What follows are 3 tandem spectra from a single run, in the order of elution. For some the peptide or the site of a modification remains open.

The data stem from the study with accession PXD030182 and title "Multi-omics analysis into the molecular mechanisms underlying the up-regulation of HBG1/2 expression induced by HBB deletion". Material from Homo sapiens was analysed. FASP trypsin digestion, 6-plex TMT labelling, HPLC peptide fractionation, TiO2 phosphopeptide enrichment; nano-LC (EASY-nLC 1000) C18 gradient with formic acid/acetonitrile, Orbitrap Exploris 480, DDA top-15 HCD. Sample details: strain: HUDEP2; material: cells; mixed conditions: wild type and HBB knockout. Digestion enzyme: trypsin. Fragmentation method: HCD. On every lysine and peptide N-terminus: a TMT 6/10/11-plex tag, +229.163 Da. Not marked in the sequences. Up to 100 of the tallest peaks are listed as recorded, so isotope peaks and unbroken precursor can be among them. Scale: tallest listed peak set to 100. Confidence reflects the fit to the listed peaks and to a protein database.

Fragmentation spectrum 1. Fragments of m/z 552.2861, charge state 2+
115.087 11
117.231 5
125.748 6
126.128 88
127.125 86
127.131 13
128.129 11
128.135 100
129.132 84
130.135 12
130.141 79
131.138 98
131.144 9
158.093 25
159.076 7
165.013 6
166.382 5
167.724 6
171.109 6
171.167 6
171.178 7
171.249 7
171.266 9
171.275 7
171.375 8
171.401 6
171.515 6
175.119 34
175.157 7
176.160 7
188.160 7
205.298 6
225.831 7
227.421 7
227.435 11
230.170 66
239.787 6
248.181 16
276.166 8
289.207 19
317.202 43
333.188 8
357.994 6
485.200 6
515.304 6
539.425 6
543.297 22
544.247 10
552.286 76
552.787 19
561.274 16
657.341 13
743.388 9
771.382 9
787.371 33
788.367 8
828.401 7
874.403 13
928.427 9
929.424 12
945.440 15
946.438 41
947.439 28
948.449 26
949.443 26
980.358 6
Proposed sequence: SPENNGTR (90%)
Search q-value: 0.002
Source protein: Intermembrane lipid transfer protein VPS13B (VPS13B, Q7Z7G8)
Order not fixed by the main ion series: P2-E3
Fragment matches: 175.12 -> y1, 276.17 -> y2, 333.19 -> y3, 561.27 -> y5, 787.37 -> y7, 317.20 -> b1, 543.30 -> b3, 657.34 -> b4, 771.38 -> b5, 828.40 -> b6, 158.09 -> y1-NH3, 544.25 -> y5-NH3, 289.21 -> a1, 515.30 -> a3, 743.39 -> a5, 552.29 -> p++, 230.17 -> whole tag, 126.13 -> reporter, 127.13 -> reporter, 127.13 -> reporter, 128.13 -> reporter, 128.14 -> reporter, 129.13 -> reporter, 130.14 -> reporter, 130.14 -> reporter, 131.14 -> reporter, 131.14 -> reporter, 552.79 -> p++ 13C

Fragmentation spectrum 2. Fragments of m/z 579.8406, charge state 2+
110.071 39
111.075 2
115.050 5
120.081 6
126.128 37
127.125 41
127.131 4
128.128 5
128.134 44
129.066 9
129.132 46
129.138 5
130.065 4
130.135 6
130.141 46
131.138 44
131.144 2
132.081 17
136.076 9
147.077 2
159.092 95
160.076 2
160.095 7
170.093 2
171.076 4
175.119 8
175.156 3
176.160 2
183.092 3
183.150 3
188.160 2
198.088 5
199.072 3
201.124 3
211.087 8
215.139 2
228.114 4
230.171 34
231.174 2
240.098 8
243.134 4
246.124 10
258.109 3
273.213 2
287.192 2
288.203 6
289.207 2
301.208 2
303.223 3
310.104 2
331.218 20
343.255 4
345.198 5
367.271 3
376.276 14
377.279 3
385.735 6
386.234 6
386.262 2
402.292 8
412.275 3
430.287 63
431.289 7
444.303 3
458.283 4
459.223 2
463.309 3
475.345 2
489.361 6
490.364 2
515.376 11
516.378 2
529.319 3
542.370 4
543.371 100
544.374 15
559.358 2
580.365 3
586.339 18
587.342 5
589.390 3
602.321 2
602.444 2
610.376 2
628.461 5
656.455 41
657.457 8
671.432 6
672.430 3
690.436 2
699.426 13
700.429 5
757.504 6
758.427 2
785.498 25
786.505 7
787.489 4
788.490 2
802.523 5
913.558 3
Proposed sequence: no peptide assigned
Some peaks fit a peptide that may have been co-isolated: DIAGIHLPTNVK, 3+, precursor 579.35. Ions: 376.28 -> y1, 458.28 -> b2, 475.35 -> y2, 529.32 -> b3, 586.34 -> b4, 589.39 -> y3, 690.44 -> y4, 699.43 -> b5, 787.49 -> y5

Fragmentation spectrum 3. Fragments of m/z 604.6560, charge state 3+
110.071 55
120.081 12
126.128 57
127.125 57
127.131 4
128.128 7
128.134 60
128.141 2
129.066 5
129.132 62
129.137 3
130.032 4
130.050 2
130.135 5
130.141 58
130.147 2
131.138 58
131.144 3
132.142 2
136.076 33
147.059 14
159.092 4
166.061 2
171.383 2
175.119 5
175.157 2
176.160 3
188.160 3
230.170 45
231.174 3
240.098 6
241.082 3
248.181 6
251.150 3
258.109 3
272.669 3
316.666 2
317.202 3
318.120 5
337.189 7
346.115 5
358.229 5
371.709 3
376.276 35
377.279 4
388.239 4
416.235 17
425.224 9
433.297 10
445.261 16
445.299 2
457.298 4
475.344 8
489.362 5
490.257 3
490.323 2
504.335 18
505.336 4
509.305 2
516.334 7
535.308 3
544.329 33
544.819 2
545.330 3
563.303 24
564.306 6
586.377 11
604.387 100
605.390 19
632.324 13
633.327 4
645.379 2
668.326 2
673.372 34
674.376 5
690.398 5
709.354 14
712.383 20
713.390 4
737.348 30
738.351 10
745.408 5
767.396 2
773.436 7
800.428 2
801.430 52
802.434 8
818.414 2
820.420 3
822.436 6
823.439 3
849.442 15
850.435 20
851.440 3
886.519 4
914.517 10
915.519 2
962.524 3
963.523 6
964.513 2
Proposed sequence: unassigned